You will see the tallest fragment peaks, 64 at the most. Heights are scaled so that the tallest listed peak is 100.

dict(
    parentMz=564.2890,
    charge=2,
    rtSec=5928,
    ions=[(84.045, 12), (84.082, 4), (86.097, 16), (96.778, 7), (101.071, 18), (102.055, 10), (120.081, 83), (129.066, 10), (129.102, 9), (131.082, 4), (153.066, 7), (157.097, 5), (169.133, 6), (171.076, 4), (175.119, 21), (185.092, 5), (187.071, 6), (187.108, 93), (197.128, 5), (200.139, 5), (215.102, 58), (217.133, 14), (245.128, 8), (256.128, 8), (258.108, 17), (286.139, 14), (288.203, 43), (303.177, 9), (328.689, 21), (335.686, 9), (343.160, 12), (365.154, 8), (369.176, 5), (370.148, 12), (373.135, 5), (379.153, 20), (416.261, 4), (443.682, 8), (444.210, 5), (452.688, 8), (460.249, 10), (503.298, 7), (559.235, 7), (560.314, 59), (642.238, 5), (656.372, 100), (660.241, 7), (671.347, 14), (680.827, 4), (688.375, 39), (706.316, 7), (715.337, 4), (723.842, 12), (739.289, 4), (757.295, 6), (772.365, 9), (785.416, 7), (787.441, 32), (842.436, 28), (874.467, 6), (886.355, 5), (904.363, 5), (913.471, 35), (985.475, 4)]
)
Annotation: 175.119 y1, 288.203 y2, 460.249 y4, 656.372 y6, 328.689 y6^2, 785.416 y7, 842.436 y8, 913.471 y9, 215.102 b2, 286.139 b3, 343.160 b4, 187.108 a2, 101.071 int AG-CO, 129.066 int AG, 129.102 int VG-CO, 157.097 int VG, 169.133 int PV-CO, 187.071 int GE, 197.128 int PV, 258.108 int AGE, 369.176 int PVGD, 84.045 E-H2O immonium, 86.097 L/I immonium, 102.055 E immonium
Proposed sequence: DVAGEPVGDLR
Probability: 99%
Elemental formula: C47H78N14O18
Theoretical neutral mass: 1126.5619 Da
Matched intensity: 54%
Cleavages seen: 7 of 10
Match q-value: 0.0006
Measured neutral mass: 1126.563 Da
Order taken from the database: D1-V2, P6-V7, G8-D9

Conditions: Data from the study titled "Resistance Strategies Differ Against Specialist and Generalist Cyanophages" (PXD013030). Experimental condition: organism: Synechococcus; treatment: cyanophage infection. Proteins were cut into peptides with trypsin. The spectra come from Q Exactive, and fragmentation was by HCD.